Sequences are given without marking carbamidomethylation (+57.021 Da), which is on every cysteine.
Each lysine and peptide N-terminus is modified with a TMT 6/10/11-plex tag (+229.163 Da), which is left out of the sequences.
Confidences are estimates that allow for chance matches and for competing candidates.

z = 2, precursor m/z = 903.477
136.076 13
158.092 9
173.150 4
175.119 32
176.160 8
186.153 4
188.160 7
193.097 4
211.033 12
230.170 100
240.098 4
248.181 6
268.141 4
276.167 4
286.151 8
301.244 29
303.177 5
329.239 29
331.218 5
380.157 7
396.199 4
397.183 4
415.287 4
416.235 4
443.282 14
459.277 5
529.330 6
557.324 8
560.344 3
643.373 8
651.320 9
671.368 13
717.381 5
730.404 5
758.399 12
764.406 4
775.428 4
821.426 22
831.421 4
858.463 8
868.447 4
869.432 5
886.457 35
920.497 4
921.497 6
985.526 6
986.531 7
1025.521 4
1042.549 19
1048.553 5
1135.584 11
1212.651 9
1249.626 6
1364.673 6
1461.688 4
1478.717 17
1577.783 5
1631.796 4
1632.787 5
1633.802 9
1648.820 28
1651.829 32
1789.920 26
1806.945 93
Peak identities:
175.119 y1
303.177 y2
651.320 y5
764.406 y6
821.426 y7
920.497 y8
1048.553 y9
1135.584 y10
1249.626 y11
329.239 b1
443.282 b2
557.324 b3
671.368 b4
758.399 b5
886.457 b6
985.526 b7
1042.549 b8
1212.651 b10
158.092 y1-NH3
286.151 y2-NH3
868.447 b6-H2O
869.432 b6-NH3
1025.521 b8-NH3
301.244 a1
415.287 a2
529.330 a3
643.373 a4
730.404 a5
858.463 a6
136.076 Imm-Y
230.170 whole tag
986.531 b7 13C
Best candidate: VNNNSQVGLGYQQR
Certainty: firm, 99%
Runners-up: n/a
Modified residues: only the fixed ones | Theoretical neutral mass: 1804.9383 Da | Explained intensity: 57% | Backbone bonds with an ion: 12 of 13 | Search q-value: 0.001 | Measured neutral mass: 1804.939 Da | Order not shown by the fragments: Y11-Q12

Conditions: Sample details: organism: Eulimnogammarus cyaneus; material: whole body; mixed conditions: heat shock (24.6 °C, 24 h), control 6 °C before and after exposition, pooled reference. Proteolysis: trypsin. Acquisition was done on Q Exactive. Fragments with a clear isotope pattern were recalculated as singly charged ions.